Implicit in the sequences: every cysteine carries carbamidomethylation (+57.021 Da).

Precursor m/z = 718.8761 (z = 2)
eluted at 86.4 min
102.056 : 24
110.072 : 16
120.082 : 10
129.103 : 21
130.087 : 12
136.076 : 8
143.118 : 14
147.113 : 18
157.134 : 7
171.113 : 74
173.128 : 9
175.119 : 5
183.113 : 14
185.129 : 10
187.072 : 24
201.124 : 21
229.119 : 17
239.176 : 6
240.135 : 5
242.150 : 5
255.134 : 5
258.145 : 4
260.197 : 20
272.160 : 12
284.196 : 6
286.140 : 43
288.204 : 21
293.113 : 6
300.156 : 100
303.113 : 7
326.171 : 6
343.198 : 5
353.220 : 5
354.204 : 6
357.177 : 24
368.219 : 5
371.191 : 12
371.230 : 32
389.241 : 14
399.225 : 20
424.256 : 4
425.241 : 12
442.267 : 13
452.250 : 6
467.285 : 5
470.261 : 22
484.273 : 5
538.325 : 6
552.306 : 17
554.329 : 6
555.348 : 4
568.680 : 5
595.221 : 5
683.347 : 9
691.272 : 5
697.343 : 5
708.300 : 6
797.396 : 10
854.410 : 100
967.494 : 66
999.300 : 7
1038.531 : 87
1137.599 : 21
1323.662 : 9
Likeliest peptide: LGEVALGNMYELK
Match probability: 99%
Other candidates: none close
Modified residues: none; Monoisotopic mass: 1435.7381 Da; Explained intensity: 81%; Backbone bonds with an ion: 12 of 12; Precursor neutral mass: 1435.738 Da; Order not shown by the fragments: none
Assigned peaks:
immonium E: 102.06
y1-H2O: 129.10
y1-NH3: 130.09
immonium Y: 136.08
a2: 143.12
y1: 147.11
AL-CO internal: 157.13
b2: 171.11
AL internal: 185.13
GE internal: 187.07
EV-CO internal: 201.12
EV internal: 229.12
ALG internal: 242.15
y2: 260.20
a3: 272.16
VAL internal: 284.20
GEV internal: 286.14
YE internal: 293.11
b3: 300.16
GNM internal: 303.11
GEVA internal: 357.18
y3-H2O: 371.23
y3: 389.24
b4: 399.23
a5: 442.27
b5-H2O: 452.25
b5: 470.26
y4: 552.31
y5: 683.35
y6: 797.40
y7: 854.41
y8: 967.49
y9: 1038.53
y10: 1137.60
y12: 1323.66

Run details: Species: Homo sapiens. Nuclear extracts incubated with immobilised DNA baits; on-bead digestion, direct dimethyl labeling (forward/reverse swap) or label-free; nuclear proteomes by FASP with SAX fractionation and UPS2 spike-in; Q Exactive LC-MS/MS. Fragmentation was done with HCD.